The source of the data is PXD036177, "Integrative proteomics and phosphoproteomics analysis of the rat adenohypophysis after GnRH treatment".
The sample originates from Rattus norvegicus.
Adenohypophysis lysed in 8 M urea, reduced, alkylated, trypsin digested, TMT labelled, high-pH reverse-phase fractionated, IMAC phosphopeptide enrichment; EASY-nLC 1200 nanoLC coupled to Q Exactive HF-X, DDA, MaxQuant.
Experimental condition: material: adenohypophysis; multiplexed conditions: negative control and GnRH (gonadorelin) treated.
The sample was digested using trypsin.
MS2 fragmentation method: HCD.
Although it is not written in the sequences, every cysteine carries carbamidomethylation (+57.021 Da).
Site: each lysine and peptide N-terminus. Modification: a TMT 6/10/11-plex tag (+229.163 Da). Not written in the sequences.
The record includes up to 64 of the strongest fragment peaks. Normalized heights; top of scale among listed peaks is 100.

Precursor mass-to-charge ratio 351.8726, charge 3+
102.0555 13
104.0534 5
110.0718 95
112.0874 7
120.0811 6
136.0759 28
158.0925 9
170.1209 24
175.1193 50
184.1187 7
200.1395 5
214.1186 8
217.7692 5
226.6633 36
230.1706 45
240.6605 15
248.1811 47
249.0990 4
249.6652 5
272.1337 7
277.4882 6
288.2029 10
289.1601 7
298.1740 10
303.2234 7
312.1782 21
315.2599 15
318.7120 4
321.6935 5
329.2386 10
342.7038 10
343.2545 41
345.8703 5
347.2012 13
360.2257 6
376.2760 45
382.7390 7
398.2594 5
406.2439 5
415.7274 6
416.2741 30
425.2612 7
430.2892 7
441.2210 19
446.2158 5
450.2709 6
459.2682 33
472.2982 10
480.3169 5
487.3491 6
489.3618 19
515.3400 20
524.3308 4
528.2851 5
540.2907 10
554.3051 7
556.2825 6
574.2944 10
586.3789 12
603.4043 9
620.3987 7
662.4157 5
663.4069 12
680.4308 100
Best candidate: HLAQEAR
How sure: 0.70
Not ruled out: something unlisted (prob. 0.30)
Labelled peaks:
m/z 110.0718: Imm-H
m/z 175.1193: y1
m/z 230.1706: cleaved tag
m/z 240.6605: b2²⁺
m/z 102.0555: Imm-E
m/z 574.2944: y5
m/z 158.0925: y1-NH3
m/z 112.0874: Imm-R-NH3
m/z 184.1187: b1²⁺
m/z 556.2825: y5-H2O
m/z 345.8703: precursor-H2O³⁺
m/z 480.3169: b2